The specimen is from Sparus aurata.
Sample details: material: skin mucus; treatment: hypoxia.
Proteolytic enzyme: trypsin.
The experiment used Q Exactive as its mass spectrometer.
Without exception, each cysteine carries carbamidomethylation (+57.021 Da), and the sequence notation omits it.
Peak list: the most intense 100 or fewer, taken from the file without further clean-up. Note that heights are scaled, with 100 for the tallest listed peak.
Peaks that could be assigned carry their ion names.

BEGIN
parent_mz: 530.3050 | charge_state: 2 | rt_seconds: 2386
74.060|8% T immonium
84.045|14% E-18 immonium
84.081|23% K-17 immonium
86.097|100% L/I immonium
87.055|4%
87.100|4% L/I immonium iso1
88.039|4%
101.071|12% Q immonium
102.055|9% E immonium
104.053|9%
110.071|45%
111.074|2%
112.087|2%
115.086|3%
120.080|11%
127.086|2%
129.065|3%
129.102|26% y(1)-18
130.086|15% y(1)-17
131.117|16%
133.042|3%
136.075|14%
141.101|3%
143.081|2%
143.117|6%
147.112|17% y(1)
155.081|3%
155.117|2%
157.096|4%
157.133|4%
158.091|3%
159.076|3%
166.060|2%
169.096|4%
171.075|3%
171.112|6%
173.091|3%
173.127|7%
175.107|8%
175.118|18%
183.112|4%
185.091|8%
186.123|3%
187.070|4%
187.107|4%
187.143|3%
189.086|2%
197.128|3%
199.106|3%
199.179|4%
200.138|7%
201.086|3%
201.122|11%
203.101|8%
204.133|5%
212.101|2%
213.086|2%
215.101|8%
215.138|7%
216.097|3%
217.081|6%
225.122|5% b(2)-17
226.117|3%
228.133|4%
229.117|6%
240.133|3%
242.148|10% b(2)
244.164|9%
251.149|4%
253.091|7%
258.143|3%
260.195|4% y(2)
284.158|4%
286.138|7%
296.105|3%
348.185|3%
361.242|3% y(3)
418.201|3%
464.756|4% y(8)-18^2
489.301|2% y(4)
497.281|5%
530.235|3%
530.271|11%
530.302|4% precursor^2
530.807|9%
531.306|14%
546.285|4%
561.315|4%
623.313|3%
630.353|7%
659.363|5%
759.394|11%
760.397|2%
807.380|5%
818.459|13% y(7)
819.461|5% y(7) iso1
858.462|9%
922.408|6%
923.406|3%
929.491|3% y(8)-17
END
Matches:
* LQSEIQTLK: 99%
Molecular formula: C46H82N12O16; Calculated monoisotopic mass: 1058.5972 Da; Mass error: -1.6 ppm; Share of listed intensity explained: 38%; Backbone bonds with an ion: 5 of 8; Protein match: RAB11 binding and LisH domain, coiled-coil and HEAT repeat containing (RELCH, A0A671VVC9); Residues: 357-365; Precursor neutral mass: 1058.595 Da; Residues the ladder does not order: L1-Q2, S3-I5